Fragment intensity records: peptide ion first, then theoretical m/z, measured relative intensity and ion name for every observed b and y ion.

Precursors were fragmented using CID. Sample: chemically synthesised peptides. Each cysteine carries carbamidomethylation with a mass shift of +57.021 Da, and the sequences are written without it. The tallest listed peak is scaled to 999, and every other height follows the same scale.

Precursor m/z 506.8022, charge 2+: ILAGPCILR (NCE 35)
227.1754  731 b2; 281.1625  4 y4^2; 288.2030  78 y2; 298.2125  195 b3; 329.6889  6 y5^2
355.2340  98 b4; 401.2871  37 y3; 450.2602  268 y8^2; 452.2867  6 b5; 561.3177  28 y4
612.3174  30 b6; 658.3705  479 y5; 715.3920  854 y6; 725.4014  49 b7; 786.4291  999 y7
838.4855  54 b8; 899.5131  72 y8

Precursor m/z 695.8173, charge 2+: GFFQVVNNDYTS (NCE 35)
205.0972  2 b2; 207.0975  10 y2; 352.1656  35 b3; 370.1609  12 y3; 480.2242  81 b4
485.1878  16 y4; 579.2925  202 b5; 599.2308  56 y5; 678.3610  999 b6; 713.2737  479 y6
792.4039  70 b7; 812.3421  195 y7; 906.4468  24 b8; 911.4105  120 y8; 1021.4738  15 b9
1039.4691  30 y9; 1184.5371  78 b10; 1186.5375  10 y10; 1285.5848  2 b11

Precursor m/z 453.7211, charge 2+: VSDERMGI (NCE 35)
132.1019  19 y1; 187.1077  247 b2; 189.1234  61 y2; 294.1428  12 b5^2; 302.1347  86 b3
303.1574  75 y5^2; 320.1638  291 y3; 388.1738  156 b7^2; 404.1869  156 y7^2; 431.1772  223 b4
476.2650  109 y4; 587.2784  216 b5; 605.3076  289 y5; 718.3188  98 b6; 720.3345  999 y6
775.3403  97 b7; 807.3665  668 y7

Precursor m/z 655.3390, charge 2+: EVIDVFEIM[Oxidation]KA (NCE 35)
218.1499  128 y2; 229.1183  153 b2; 304.1596  2 y5^2; 342.2024  63 b3; 365.1853  175 y3
427.2280  9 y7^2; 457.2293  102 b4; 478.2694  262 y4; 484.7415  32 y8^2; 541.2836  221 y9^2
556.2977  398 b5; 607.3120  462 y5; 610.8152  214 b10^2; 703.3661  197 b6; 754.3804  999 y6
832.4087  166 b7; 853.4488  211 y7; 945.4928  82 b8; 968.4758  370 y8; 1081.5598  229 y9
1092.5282  282 b9; 1220.6232  2 b10

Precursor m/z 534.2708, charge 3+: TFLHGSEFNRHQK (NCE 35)
249.1234  170 b2; 250.1368  24 b4^2; 275.1714  16 y2; 284.6693  6 y4^2; 322.1635  4 b6^2
341.6908  7 y5^2; 362.2074  30 b3; 412.2303  21 y3; 415.2250  80 y6^2; 460.2191  8 b8^2
479.7463  31 y7^2; 499.2664  83 b4; 517.2405  47 b9^2; 523.2623  156 y8^2; 551.7731  242 y9^2
556.2878  57 b5; 568.3314  8 y4; 595.2911  27 b10^2; 620.3025  775 y10^2; 643.3198  13 b6
663.8206  105 b11^2; 676.8445  999 y11^2; 682.3743  17 y5; 727.8499  149 b12^2; 750.3787  37 y12^2
772.3624  30 b7; 829.4427  14 y6; 919.4308  5 b8; 958.4854  3 y7; 1033.4738  1 b9
1045.5173  3 y8; 1102.5388  11 y9; 1189.5748  2 b10; 1326.6338  2 b11